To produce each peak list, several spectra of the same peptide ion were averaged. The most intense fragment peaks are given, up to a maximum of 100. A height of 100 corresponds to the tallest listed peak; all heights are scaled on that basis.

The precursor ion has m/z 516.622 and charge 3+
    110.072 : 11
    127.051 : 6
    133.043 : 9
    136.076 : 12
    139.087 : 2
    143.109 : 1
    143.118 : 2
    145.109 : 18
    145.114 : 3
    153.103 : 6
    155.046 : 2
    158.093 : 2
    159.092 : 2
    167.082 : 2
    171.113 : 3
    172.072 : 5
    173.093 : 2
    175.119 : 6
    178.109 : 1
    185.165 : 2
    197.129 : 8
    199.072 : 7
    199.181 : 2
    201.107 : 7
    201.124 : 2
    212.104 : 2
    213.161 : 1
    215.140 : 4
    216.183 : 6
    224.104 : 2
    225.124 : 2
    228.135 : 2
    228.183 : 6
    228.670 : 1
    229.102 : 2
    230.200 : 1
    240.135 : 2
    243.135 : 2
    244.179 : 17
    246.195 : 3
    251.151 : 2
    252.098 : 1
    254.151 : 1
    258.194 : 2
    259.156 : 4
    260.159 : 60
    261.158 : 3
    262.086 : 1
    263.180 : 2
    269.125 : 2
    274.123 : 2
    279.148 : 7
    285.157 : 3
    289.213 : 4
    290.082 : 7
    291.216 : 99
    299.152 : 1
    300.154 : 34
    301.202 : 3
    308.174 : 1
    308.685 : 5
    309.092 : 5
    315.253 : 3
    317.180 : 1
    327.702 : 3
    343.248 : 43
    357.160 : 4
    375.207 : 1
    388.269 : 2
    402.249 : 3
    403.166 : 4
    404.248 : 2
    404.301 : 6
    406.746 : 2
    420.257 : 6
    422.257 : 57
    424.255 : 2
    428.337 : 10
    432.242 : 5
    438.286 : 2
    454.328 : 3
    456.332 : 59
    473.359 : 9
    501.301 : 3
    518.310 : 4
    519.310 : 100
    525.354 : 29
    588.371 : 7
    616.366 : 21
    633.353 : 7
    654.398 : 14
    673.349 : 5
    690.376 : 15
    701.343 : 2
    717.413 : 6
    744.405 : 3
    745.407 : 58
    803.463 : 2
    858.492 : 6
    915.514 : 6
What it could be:
- (itraq4)-VVLC(cam)ELGNPMK(itraq4) - very strong, 99%
Modified residues: an iTRAQ 4-plex tag on the N-terminus, carbamidomethylation on C4 and an iTRAQ 4-plex tag on K11
Chemical formula: C62[13C]6H118N16[15N]2O18S2
Intensity explained: 75%
Cleavages seen: 10 of 10
Identified fragments: 133.043 -> imm C(cam), 143.118 -> int. LG-CO, 145.109 -> tag ion, 171.113 -> int. LG, 172.072 -> int. GN, 185.165 -> int. VL-CO, 201.107 -> int. PM-CO, 212.104 -> int. NP, 213.161 -> int. VL, 215.140 -> int. EL-CO, 216.183 -> a1, 225.124 -> int. EL-H2O, 229.102 -> int. PM, 243.135 -> int. EL, 244.179 -> b1, 260.159 -> y3(2+), 262.086 -> int. C(cam)E-CO, 269.125 -> int. GNP, 274.123 -> int. LC(cam), 285.157 -> int. LGN, 290.082 -> int. C(cam)E, 291.216 -> y1, 300.154 -> int. ELG, 315.253 -> a2, 317.180 -> y4(2+), 343.248 -> b2, 403.166 -> int. LC(cam)E, 404.248 -> y2-H2O, 422.257 -> y2, 428.337 -> a3, 456.332 -> b3, 501.301 -> y3-H2O, 519.310 -> y3, 588.371 -> a4, 616.366 -> b4, 633.353 -> y4, 673.349 -> y5-NH3, 690.376 -> y5, 717.413 -> a5, 745.407 -> b5, 803.463 -> y6, 858.492 -> b6, 915.514 -> b7

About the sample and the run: Taxonomy: Plasmodium falciparum. Ions fragmented via HCD.